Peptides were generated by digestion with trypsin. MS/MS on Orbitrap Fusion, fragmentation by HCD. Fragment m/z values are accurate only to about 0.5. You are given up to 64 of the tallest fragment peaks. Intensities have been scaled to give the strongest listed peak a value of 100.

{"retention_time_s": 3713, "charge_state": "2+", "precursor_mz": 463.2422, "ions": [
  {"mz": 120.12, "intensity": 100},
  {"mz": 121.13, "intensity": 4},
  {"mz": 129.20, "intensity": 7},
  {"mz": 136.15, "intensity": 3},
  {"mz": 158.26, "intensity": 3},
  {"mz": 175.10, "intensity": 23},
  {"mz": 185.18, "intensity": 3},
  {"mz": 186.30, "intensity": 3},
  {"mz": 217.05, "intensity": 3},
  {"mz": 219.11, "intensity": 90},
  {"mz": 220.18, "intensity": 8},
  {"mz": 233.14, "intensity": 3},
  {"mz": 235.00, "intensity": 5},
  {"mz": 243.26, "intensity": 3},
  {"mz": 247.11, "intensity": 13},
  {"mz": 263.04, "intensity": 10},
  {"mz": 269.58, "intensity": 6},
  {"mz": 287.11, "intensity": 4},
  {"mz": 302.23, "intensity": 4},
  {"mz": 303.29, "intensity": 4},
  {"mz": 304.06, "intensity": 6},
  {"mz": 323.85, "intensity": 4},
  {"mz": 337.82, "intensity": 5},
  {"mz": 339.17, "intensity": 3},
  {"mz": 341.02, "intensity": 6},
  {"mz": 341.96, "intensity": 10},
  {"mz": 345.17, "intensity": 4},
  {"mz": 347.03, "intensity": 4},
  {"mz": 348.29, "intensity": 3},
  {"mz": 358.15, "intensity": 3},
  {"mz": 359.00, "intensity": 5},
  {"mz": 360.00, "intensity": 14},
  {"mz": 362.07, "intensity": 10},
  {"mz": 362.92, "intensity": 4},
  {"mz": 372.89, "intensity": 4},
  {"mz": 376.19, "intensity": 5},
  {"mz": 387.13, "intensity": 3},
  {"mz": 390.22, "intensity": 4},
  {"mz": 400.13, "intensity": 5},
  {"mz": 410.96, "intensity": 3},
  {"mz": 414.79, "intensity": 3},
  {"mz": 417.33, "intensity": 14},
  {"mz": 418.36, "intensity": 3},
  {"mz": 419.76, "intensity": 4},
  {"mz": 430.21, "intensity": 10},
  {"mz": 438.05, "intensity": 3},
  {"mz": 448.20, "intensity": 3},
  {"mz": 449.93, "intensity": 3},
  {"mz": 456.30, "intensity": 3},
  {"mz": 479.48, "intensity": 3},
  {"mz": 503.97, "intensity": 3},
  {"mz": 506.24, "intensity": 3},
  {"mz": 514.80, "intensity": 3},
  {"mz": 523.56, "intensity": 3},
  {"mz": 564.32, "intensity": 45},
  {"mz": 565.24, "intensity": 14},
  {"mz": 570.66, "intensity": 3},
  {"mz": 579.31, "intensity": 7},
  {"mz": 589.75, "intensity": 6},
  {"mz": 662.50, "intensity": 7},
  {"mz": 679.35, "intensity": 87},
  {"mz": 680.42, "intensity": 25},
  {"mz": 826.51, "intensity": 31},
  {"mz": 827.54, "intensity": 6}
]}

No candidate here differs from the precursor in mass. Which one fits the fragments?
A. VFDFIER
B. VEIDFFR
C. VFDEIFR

Option: A; peptide: VFDFIER. Match counts for b and y ions: 8 for A, 3 for B and 6 for C.

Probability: 0.99
Annotation:
120.12 → Imm-F
175.10 → y(1)
219.11 → a(2)
247.11 → b(2)
287.11 → y(2)-NH3
304.06 → y(2)
362.07 → b(3)
362.92 → b(3) M+1
417.33 → y(3)
418.36 → y(3) M+1
564.32 → y(4)
565.24 → y(4) M+1
679.35 → y(5)
680.42 → y(5) M+1
826.51 → y(6)
827.54 → y(6) M+1